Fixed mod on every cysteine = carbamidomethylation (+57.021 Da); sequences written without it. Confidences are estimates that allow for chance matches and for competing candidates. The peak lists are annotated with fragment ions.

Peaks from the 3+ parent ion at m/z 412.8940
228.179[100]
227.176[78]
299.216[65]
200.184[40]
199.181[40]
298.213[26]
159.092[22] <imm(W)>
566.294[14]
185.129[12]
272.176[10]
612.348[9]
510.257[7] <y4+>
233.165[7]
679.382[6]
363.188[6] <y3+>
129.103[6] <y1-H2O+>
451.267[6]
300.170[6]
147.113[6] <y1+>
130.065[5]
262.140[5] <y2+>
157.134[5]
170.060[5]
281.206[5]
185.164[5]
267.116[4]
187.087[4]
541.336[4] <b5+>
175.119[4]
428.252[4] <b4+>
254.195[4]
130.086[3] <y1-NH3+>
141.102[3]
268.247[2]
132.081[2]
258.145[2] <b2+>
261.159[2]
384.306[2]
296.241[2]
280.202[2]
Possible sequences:
* KEIGLWFTDK [90%]
Molecular formula: C59H89N13O16
Calculated monoisotopic mass: 1235.6550 Da
Bond coverage: 7 of 9
Source protein: Nucleoside diphosphate kinase (100101186, Q1HPI5)
Residues: 130-139

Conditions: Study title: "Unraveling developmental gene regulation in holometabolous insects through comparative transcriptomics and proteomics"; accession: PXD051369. The origin of the sample is Bombyx mori. Recorded for this sample: material: whole animal; time: egg, freshly laid (white); stage: egg. The enzyme used for digestion was trypsin. Measured on Orbitrap Exploris 480 (HCD).